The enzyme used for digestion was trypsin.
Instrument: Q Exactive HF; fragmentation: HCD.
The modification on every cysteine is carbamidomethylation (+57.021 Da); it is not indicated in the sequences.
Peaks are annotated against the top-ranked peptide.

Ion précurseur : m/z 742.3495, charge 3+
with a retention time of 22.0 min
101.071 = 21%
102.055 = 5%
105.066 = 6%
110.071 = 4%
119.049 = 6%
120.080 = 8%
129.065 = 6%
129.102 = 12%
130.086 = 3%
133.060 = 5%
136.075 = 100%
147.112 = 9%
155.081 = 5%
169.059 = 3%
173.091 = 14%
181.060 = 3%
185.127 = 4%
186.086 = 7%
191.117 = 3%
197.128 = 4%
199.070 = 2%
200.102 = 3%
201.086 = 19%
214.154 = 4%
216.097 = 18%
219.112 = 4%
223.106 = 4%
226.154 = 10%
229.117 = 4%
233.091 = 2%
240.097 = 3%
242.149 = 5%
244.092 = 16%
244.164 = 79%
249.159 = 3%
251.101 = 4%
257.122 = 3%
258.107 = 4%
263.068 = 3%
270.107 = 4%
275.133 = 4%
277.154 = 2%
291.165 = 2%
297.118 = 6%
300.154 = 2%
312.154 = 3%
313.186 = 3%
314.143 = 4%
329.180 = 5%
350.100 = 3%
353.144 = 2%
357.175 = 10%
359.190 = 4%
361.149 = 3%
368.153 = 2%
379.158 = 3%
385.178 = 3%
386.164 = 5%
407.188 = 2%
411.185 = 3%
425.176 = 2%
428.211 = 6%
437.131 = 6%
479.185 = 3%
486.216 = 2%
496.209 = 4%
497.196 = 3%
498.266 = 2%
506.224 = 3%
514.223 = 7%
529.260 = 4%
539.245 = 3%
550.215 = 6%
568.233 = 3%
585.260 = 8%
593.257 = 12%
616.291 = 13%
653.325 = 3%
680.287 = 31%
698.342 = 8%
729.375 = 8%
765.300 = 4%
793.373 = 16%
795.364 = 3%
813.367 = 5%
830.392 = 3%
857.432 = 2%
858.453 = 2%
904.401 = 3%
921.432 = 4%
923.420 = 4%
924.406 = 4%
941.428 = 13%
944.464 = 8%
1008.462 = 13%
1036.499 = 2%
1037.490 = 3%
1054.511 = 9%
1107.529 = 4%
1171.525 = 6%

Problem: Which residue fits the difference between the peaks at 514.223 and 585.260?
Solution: A difference of 71.037 is observed; it matches alanine (A), residue mass 71.037.

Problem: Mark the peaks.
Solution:
m/z 147.11: y(1)+ +K
m/z 244.16: y(2)+ +P
m/z 359.19: y(3)+ +D
m/z 506.22: y(4)+ +M[Oxidation]
m/z 593.26: y(5)+ +S
m/z 680.29: y(6)+ +S
m/z 793.37: y(7)+ +L
m/z 921.43: y(8)+ +Q
m/z 1008.46: y(9)+ +S
m/z 1171.53: y(10)+ +Y
m/z 201.09: b(2)+ +AE
m/z 258.11: b(3)+ +G
m/z 386.16: b(4)+ +Q
m/z 514.22: b(5)+ +Q
m/z 585.26: b(6)+ +A
m/z 698.34: b(7)+ +L
m/z 813.37: b(8)+ +D
m/z 941.43: b(9)+ +Q
m/z 1054.51: b(10)+ +L
m/z 129.10: y(1)-H2O+
m/z 130.09: y(1)-NH3+
m/z 226.15: y(2)-H2O+
m/z 529.26: y(5)-CH4SO+
m/z 616.29: y(6)-CH4SO+
m/z 729.38: y(7)-CH4SO+
m/z 857.43: y(8)-CH4SO+
m/z 904.40: y(8)-NH3+
m/z 944.46: y(9)-CH4SO+
m/z 1107.53: y(10)-CH4SO+
m/z 240.10: b(3)-H2O+
m/z 368.15: b(4)-H2O+
m/z 496.21: b(5)-H2O+
m/z 497.20: b(5)-NH3+
m/z 568.23: b(6)-NH3+
m/z 795.36: b(8)-H2O+
m/z 923.42: b(9)-H2O+
m/z 924.41: b(9)-NH3+
m/z 1036.50: b(10)-H2O+
m/z 1037.49: b(10)-NH3+
m/z 173.09: a(2)+
m/z 185.13: AL internal
m/z 186.09: GQ internal
m/z 200.10: QA internal
m/z 214.15: QL-CO internal
m/z 216.10: SQ internal
m/z 223.11: YS-CO internal
m/z 229.12: LD internal
m/z 233.09: YS-H2O internal
m/z 242.15: QL internal
m/z 244.09: DQ internal
m/z 249.16: LY-CO internal
m/z 251.10: YS internal
m/z 257.12: QQ internal
m/z 263.07: M[Oxidation]D internal
m/z 277.15: LY internal
m/z 300.15: ALD internal
m/z 313.19: QAL internal
m/z 314.14: GQQ internal
m/z 329.18: SQL internal
m/z 350.10: SM[Oxidation]D internal
m/z 357.18: LDQ internal
m/z 361.15: YSQ-H2O internal
m/z 379.16: YSQ internal
m/z 385.18: GQQA internal
m/z 428.21: QALD internal
m/z 437.13: SSM[Oxidation]D internal
m/z 101.07: immonium Q
m/z 102.06: immonium E
m/z 136.08: immonium Y

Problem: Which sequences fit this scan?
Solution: AEGQQALDQLYSQLSSM[Oxidation]DPK
Match confidence: confident
Lower-ranked matches: none in contention

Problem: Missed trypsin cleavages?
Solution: No, none.

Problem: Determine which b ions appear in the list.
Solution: b2, b3, b4, b5, b6, b7, b8, b9 and b10.

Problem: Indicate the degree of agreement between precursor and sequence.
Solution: Calculated m/z: 742.3512; error: -2.3 ppm.